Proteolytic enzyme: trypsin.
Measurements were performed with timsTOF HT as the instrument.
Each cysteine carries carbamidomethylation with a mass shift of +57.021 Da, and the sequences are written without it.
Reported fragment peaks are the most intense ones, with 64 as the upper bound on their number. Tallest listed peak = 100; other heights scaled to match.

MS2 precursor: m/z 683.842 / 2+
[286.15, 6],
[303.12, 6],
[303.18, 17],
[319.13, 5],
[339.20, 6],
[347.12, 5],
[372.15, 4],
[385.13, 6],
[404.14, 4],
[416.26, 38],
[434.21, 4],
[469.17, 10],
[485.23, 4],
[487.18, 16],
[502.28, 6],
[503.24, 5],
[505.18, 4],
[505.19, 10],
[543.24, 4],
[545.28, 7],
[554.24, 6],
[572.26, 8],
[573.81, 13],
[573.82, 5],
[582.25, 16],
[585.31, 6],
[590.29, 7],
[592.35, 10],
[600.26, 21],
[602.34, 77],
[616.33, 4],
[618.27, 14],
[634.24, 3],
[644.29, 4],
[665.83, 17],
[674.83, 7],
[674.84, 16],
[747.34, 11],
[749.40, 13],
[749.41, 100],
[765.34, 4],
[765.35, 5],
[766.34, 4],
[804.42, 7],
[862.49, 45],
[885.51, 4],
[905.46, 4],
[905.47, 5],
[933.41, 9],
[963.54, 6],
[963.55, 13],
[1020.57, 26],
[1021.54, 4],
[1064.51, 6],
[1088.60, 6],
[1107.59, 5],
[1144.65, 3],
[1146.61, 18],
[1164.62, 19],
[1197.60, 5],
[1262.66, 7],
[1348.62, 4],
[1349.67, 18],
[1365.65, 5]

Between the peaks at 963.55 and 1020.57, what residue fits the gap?
A difference of 57.02 is observed; it matches glycine (G), residue mass 57.02.

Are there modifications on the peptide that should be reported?
No reportable modification.

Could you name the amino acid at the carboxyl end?
R, arginine.

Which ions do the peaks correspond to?
303.18: y2
416.26: y3
602.34: y4
749.41: y5
862.49: y6
963.55: y7
1020.57: y8
1107.59: y9
1164.62: y10
347.12: b4
404.14: b5
505.19: b6
618.27: b7
765.34: b8
1064.51: b10
286.15: y2-NH3
585.31: y4-NH3
1146.61: y10-H2O
573.81: y10-H2O 2+
487.18: b6-H2O
600.26: b7-H2O
747.34: b8-H2O
933.41: b9-H2O
674.83: precursor-H2O 2+

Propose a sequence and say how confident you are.
DSGSGTLFWLQR (99%)

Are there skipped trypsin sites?
It has none.

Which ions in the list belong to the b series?
b4, b5, b6, b7, b8 and b10.

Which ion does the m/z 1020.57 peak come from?
m/z 1020.57 is y8: the last 8 residues (GTLFWLQR), charge 1+.

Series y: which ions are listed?
y2, y3, y4, y5, y6, y7, y8, y9 and y10.